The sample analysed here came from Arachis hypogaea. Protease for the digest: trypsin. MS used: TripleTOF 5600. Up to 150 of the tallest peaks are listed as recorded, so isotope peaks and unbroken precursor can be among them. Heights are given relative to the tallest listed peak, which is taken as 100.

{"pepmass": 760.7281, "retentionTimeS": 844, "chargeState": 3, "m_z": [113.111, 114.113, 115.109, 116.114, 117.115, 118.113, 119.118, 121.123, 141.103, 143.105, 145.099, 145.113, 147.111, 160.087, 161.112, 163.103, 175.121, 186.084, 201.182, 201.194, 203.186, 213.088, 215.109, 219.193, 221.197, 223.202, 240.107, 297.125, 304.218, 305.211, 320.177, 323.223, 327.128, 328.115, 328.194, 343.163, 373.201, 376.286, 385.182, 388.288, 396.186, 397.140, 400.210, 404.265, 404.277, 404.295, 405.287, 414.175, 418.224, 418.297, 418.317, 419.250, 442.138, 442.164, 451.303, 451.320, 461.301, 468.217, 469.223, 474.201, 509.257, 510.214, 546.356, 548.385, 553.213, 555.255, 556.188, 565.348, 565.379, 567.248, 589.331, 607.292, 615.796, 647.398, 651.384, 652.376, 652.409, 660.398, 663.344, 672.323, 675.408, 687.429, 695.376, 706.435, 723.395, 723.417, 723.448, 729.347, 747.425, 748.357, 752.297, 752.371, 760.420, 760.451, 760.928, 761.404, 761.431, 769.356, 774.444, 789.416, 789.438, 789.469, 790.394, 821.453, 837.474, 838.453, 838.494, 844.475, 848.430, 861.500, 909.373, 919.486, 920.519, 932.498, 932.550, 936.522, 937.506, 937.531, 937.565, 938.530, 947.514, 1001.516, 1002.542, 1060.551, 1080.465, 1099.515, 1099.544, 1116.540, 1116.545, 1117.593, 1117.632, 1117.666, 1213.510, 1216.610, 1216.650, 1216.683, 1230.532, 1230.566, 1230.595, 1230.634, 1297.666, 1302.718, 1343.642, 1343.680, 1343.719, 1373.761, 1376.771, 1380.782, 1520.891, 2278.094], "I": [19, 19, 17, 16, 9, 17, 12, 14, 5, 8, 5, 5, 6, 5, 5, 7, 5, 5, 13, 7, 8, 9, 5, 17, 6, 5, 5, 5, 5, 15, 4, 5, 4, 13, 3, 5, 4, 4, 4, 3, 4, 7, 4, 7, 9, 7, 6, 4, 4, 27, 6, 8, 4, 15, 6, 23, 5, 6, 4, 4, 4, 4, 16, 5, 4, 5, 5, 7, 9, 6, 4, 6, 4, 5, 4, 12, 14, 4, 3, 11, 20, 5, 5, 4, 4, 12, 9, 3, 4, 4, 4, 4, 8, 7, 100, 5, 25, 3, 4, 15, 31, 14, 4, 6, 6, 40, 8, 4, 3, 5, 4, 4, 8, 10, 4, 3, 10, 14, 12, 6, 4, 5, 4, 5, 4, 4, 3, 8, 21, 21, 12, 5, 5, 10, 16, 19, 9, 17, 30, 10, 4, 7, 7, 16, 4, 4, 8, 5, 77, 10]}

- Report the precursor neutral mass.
  2279.162 Da, obtained as 3 × (m/z − 1.00728).

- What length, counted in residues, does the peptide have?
  A total of 15 residues.

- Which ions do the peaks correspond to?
  838.45 y5+, 789.44 b4+, 1230.60 b8+, 418.30 b1+, 451.32 y1+, 1116.55 b7+, 675.41 b3+, 114.11 reporter ion, 113.11 reporter ion, 115.11 reporter ion, 118.11 reporter ion, 546.36 b2+, 116.11 reporter ion, 1343.68 b9+, 305.21 whole tag, 937.53 y6+, 328.12 internal-PDD, 119.12 reporter ion, 723.42 y4+, 117.12 reporter ion, 938.53 y6+ iso1, 1001.52 b6+, 343.16 internal-DNI, 647.40 a3+, 1099.52 b7-NH3+, 327.13 internal-NPD

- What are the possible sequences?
  [+304.2054]-IQENPDDNIVDASNK[+304.2054] 99%

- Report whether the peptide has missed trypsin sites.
  No site was missed.

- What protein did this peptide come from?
  C3HC-type domain-containing protein (Ahy_A01g000312, A0A445EK61), residues 442 to 456.

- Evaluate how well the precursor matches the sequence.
  The m/z calculates to 760.7358, so the error is -10.1 ppm.